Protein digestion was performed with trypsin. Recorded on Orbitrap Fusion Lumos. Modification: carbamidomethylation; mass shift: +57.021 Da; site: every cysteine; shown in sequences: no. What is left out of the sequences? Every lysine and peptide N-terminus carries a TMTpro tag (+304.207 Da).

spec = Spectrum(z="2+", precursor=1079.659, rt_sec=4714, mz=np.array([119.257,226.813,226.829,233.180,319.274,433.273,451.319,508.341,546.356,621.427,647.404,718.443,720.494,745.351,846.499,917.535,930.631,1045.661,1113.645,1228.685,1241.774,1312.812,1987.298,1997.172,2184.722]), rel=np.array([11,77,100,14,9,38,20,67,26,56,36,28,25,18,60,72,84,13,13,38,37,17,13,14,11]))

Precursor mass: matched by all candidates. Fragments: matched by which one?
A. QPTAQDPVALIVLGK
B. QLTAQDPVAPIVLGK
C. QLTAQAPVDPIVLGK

C.

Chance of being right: 0.99
What each peak is:
| m/z | ion |
|---|---|
| 433.273 | b1 |
| 451.319 | y1 |
| 508.341 | y2 |
| 546.356 | b2 |
| 621.427 | y3 |
| 647.404 | b3 |
| 718.443 | b4 |
| 720.494 | y4 |
| 846.499 | b5 |
| 917.535 | b6 |
| 930.631 | y6 |
| 1045.661 | y7 |
| 1113.645 | b8 |
| 1228.685 | b9 |
| 1241.774 | y9 |
| 1312.812 | y10 |